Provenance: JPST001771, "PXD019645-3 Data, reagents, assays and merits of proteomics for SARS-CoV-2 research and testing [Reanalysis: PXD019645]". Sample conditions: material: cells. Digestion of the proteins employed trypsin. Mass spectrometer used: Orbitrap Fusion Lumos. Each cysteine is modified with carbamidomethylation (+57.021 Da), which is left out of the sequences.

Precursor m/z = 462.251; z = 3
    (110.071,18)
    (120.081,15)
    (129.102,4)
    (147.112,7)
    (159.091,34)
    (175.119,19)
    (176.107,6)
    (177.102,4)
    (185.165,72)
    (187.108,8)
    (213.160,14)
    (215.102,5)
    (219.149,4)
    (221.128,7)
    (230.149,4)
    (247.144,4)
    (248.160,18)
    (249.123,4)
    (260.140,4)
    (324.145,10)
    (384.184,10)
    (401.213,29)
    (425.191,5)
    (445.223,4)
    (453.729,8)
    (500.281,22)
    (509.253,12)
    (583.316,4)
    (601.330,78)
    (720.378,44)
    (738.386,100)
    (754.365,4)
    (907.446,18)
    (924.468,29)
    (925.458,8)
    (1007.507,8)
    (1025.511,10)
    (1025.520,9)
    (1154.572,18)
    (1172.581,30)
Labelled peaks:
ion	m/z
y1+	175.119
y3+	401.213
y4+	500.281
y5+	601.330
y6+	738.386
y7+	924.468
y8+	1025.520
y9+	1172.581
b2+	213.160
y3-NH3+	384.184
y5-H2O+	583.316
y6-H2O+	720.378
y7-NH3+	907.446
y7-H2O++	453.729
y8-H2O+	1007.507
y9-H2O+	1154.572
a2+	185.165
VF-CO internal	219.149
FT-CO internal	221.128
VF internal	247.144
FT internal	249.123
WH internal	324.145
TWH internal	425.191
Imm-H	110.071
Imm-F	120.081
Imm-W	159.091
Peptide: LVFTWHTVPER (confidence 0.99)
Modifications: none
Monoisotopic mass: 1383.7299 Da
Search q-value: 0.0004
Observed mass: 1383.731 Da
Residues whose order the peaks leave open: L1-V2, P9-E10